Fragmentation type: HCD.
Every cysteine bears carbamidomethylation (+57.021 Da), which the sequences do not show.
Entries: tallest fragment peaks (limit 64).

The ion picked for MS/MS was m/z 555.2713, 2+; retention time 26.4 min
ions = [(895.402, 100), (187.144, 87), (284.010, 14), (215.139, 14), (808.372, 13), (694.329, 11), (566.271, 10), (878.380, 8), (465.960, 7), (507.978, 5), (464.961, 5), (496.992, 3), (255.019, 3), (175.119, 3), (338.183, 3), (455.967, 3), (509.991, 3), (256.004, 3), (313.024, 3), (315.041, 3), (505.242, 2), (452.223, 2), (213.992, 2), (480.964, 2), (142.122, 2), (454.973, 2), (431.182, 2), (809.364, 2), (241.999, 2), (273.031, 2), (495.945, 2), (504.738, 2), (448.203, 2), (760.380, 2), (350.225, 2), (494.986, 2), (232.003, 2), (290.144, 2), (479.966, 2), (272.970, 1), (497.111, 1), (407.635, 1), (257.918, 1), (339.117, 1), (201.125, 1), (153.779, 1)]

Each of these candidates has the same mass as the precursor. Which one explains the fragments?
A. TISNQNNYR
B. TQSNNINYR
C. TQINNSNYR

Best fit: A
Count the b and y ions that match: 9 for A, 5 for B and 4 for C.

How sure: very strong
Peak assignments: y1 = 175.12 | y2 = 338.18 | y3 = 452.22 | y4 = 566.27 | y5 = 694.33 | y6 = 808.37 | y7 = 895.40 | y7++ = 448.20 | b2 = 215.14 | y7-NH3 = 878.38 | a2 = 187.14 | IS internal = 201.13